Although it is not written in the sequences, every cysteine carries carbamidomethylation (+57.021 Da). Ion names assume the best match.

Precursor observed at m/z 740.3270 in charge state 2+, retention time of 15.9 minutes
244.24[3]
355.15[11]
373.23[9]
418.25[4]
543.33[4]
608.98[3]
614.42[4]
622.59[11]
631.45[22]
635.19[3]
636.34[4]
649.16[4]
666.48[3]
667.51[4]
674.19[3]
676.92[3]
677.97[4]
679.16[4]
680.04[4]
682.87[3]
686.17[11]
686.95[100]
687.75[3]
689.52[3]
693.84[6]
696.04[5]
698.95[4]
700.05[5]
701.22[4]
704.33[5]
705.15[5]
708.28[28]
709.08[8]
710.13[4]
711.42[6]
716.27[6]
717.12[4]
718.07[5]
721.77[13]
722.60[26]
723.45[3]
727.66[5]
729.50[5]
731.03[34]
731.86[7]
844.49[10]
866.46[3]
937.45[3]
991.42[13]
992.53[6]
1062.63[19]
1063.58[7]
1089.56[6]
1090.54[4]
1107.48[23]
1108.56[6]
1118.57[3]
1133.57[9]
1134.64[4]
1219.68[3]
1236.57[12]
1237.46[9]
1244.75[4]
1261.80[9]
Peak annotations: y2 +PK 244.24 | y3 +E 373.23 | y5 +GI 543.33 | y6 +A 614.42 | y7 +D 729.50 | y8 +D 844.49 | y9 +M[+15.9949] 991.42 | y10 +A 1062.63 | y11 +A 1133.57 | y12 +Q 1261.80 | y12 2+ 631.45 | b4 418.25 | b6 +AM[+15.9949] 636.34 | b8 +DD 866.46 | b9 +A 937.45 | b11 +GI 1107.48 | b12 +E 1236.57 | y7-H2O 711.42 | y12-H2O 2+ 622.59 | b11-H2O 1089.56 | p-H2O 2+ 731.03 | y9 iso1 992.53 | y10 iso1 1063.58 | b11 iso1 1108.56 | y11 iso1 1134.64 | b12 iso1 1237.46
Likeliest peptide: AM[+15.9949]QAAM[+15.9949]DDAGIEPK
Chance of being right: 0.99
Precursor error: +0.9 ppm
Explained intensity: 43%
Backbone bonds with an ion: 10 of 13

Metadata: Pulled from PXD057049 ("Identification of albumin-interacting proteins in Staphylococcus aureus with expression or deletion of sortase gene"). Sample source (organism): Staphylococcus aureus. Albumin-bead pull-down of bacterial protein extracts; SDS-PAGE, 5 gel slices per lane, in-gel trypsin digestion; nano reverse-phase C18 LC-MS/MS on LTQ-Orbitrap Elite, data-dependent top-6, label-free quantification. Recorded for this sample: genotype: srtA deletion; treatment: albumin bait; extract: albumin pull-down. For digestion, trypsin was used. Which instrument and fragmentation? LTQ Orbitrap Elite and CID. The fragment scans are low resolution (about ±0.5 m/z).